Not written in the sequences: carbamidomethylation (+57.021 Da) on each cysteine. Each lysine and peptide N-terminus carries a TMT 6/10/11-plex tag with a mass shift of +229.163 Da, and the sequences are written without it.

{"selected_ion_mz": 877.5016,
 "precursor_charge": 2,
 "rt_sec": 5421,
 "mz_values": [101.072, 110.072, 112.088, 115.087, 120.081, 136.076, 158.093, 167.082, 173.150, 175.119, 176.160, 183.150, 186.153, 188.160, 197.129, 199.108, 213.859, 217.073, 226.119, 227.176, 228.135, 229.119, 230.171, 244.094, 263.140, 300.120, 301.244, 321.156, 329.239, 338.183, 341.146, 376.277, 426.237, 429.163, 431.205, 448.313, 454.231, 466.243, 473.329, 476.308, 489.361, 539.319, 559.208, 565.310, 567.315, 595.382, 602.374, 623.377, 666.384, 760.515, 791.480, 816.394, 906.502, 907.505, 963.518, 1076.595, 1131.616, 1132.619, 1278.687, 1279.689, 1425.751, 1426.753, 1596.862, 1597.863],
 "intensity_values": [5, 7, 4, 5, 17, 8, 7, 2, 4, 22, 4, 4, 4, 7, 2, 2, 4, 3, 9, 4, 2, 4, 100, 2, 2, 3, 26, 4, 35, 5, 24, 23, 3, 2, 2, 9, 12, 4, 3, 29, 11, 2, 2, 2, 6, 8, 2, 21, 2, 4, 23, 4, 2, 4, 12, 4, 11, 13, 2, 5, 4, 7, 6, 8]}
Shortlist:
#1 VFFPQDLLVQYR, probability 99%
Mods: only the fixed ones | Chemical formula: C82[13C]4H129N18[15N]O20 | Calculated monoisotopic mass: 1752.9766 Da | Precursor error: +6.9 ppm | Bonds covered: 10 of 11 | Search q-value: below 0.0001 | Source protein: Transcription elongation factor, mitochondrial (Tefm, Q5SSK3) | Location: 317-328 | Protein's organism: Mus musculus | Measured neutral mass: 1752.989 Da
What each peak is: 101.072 -> imm. Q, 112.088 -> imm. R-NH3, 120.081 -> imm. F, 136.076 -> imm. Y, 158.093 -> y(1)-NH3, 175.119 -> y(1), 226.119 -> int. PQ, 227.176 -> int. LL, 228.135 -> int. VQ, 229.119 -> int. DL, 230.171 -> tag ion, 244.094 -> int. QD, 301.244 -> a(1), 321.156 -> y(2)-NH3, 329.239 -> b(1), 338.183 -> y(2), 341.146 -> int. PQD, 448.313 -> a(2), 454.231 -> int. PQDL, 466.243 -> y(3), 476.308 -> b(2), 565.310 -> y(4), 567.315 -> int. PQDLL, 595.382 -> a(3), 623.377 -> b(3), 666.384 -> int. PQDLLV, 791.480 -> y(6), 906.502 -> y(7), 963.518 -> b(6), 1076.595 -> b(7), 1131.616 -> y(9), 1132.619 -> y(9) 13C, 1278.687 -> y(10), 1425.751 -> y(11)

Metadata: Sample source (organism): Mus musculus. Recorded for this sample: material: skeletal muscle. Digestion enzyme: trypsin. Mass spectrometer: Q Exactive HF.